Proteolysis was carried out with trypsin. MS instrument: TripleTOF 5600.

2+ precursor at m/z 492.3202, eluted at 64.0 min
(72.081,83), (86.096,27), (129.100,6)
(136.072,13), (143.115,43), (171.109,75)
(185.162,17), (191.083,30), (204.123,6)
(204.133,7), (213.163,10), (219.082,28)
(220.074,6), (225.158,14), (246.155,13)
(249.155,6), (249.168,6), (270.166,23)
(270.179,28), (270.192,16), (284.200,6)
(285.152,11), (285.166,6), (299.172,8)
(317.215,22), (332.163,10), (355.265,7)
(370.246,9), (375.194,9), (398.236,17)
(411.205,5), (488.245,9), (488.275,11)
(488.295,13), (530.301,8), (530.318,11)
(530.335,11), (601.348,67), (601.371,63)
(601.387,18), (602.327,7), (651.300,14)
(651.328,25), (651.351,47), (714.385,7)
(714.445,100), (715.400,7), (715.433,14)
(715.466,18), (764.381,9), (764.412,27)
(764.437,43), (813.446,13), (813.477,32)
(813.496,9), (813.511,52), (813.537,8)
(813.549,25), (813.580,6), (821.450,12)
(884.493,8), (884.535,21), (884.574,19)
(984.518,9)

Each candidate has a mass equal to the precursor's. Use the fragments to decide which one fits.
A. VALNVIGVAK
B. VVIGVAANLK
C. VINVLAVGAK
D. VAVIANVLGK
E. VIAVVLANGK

It is D, VAVIANVLGK.

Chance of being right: 0.99
Peak identities: 714.445: y7; 72.081: immonium V; 171.109: b2; 601.371: y6; 813.511: y8; 143.115: a2; 270.179: b3; 86.096: immonium L/I; 317.215: y3; 884.574: y9; 398.236: internal VIAN; 285.152: internal ANV; 530.335: y5; 299.172: internal IAN; 204.133: y2; 129.100: y1-H2O; 284.200: internal AVI